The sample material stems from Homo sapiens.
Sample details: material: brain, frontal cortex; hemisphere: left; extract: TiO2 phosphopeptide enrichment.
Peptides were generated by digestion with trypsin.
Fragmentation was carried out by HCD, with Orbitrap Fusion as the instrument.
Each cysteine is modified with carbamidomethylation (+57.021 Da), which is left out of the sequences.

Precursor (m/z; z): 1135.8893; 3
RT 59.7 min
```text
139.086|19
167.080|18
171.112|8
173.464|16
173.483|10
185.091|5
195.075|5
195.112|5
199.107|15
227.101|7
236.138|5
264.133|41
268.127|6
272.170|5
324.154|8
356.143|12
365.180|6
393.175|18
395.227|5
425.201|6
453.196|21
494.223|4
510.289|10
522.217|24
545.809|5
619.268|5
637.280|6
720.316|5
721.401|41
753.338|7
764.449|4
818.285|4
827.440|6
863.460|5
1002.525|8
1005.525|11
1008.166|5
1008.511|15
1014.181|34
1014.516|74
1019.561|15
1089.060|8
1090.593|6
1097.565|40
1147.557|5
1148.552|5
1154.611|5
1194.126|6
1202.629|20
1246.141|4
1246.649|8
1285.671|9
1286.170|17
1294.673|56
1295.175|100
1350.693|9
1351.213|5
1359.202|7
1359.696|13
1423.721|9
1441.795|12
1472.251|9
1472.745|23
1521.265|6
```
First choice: TPSPPEEPS(+79.97)PLPSPTASPN(+0.98)HTLAPASPAPARPR
How sure: 90%
Mods: phosphorylation on S9 and deamidation on N19
Chemical formula: C146H230N41O51P
Backbone bonds with an ion: 10 of 32
Protein: Amphiphysin (AMPH, P49418)
Species: Homo sapiens
Stretches of unproven order: T1-P2, S3-S9, P10-L11, P12-S13, P14-S17, P18-N19, H20-L22, P24-S26, P27-R31, P32-R33
Interpreted peaks:
mz,ion
171.11,a2
199.11,b2
268.13,b3-H2O
272.17,y2
324.15,internal PPE
356.14,internal PEE
365.18,b4-H2O
395.23,internal PLPS
453.20,internal PPEE
510.29,y10^2
545.81,y11^2
637.28,internal PSPPEE
720.32,b7-H2O
721.40,y14^2
764.45,y7
827.44,y16^2
1005.53,y20^2
1019.56,y10
1089.06,y22-NH3^2
1097.57,y22^2
1194.13,y24-NH3^2
1202.63,y24^2
1285.67,y26-H3PO4^2
1286.17,y26-H3PO4^2 13C
1441.80,y14